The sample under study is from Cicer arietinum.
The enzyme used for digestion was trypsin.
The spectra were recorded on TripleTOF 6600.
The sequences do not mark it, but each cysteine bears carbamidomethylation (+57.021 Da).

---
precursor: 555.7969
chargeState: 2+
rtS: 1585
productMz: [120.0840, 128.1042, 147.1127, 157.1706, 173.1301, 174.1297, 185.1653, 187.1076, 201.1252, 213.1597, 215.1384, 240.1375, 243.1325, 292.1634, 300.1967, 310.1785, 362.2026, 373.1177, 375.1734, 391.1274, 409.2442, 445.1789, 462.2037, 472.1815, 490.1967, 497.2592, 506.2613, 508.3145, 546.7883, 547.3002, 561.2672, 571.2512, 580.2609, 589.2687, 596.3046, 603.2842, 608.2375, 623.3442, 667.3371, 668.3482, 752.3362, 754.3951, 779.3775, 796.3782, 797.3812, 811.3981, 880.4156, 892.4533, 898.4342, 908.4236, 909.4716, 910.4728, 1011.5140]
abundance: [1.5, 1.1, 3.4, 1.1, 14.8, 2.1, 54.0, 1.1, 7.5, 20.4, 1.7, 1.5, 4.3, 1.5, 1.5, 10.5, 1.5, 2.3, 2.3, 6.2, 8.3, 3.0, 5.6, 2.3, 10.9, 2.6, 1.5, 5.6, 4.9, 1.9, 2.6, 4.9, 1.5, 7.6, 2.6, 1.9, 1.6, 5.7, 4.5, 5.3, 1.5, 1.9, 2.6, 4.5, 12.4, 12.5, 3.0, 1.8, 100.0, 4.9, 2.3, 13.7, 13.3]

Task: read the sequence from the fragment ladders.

Neutral precursor mass: 1109.579 Da, from m/z 555.7969 at charge 2+.

y-ion ladder, read starting at the C-terminus, from H2O plus a proton (19.018):
y1 147.1127: +128.0949 = K
y2 310.1785: +163.0658 = Y
y3 409.2442: +99.0657 = V
y4 508.3145: +99.0703 = V
y5 623.3442: +115.0297 = D
y6 754.3951: +131.0509 = M
y7 811.3981: +57.0030 = G
y8 898.4342: +87.0361 = S
y9 1011.5140: +113.0798 = L/I
Gap from the last y ion to MH+: 99.07 = V

In the b series, reading runs from the N-terminus and begins at a proton (1.007):
b2 213.1597: +212.1524 = a gap, perhaps L/I + V
b3 300.1967: +87.0370 = S
b? 603.2842: +303.0875 = a stretch of undetermined residues

Match: VLSGMDVVYK, calculated mass 1109.579 Da. The masses do not tell L from I, so that choice is not read from the ladders.

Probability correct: 99%
Labelled peaks: 147.1127 (y1+); 185.1653 (a2+); 213.1597 (b2+); 292.1634 (y2-H2O+); 300.1967 (b3+); 310.1785 (y2+); 391.1274 (SGMD internal); 409.2442 (y3+); 497.2592 (y9-H2O++); 506.2613 (y9++); 508.3145 (y4+); 546.7883 (precursor-H2O++); 603.2842 (b6+); 623.3442 (y5+); 754.3951 (y6+); 811.3981 (y7+); 880.4156 (y8-H2O+); 898.4342 (y8+); 1011.5140 (y9+)
Likely also present: SILEASFNTK/2 at m/z 555.30, with 201.1252 (b2+); 362.2026 (y3+); 596.3046 (y5+); 667.3371 (y6+); 796.3782 (y7+); 909.4716 (y8+)